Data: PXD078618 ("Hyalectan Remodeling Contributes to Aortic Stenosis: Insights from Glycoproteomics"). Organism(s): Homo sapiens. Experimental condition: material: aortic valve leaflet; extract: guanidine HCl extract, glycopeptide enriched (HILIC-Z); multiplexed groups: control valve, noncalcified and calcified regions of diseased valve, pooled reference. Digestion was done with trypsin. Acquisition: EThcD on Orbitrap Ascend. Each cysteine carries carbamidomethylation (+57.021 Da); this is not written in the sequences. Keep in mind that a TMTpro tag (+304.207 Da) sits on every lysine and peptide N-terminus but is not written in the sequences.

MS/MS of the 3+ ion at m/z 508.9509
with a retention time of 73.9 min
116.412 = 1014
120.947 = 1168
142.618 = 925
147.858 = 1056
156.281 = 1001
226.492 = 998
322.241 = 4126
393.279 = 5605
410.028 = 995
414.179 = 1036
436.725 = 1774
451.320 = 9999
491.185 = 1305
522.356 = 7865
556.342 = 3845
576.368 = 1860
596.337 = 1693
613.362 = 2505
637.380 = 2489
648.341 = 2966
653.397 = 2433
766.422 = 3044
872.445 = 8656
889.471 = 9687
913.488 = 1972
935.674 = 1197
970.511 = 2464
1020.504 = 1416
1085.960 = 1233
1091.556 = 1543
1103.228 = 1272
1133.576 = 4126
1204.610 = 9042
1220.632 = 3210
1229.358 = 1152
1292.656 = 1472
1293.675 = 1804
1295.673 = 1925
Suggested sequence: AYGFEMAK (prob. 0.99)
Calculated monoisotopic mass: 1523.8303 Da
Explained intensity: 62%
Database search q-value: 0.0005
Source protein: Versican core protein (VCAN, P13611)
Position in protein: 2405-2412
Observed mass: 1523.831 Da
Order not fixed by the main ion series: none
What each peak is:
393.28  c1
451.32  y1
522.36  y2
556.34  c2
596.34  b3
613.36  c3
637.38  z3
653.40  y3
766.42  z4
872.45  b5
889.47  c5
913.49  z5
970.51  z6
1020.50  c6
1091.56  c7
1133.58  z7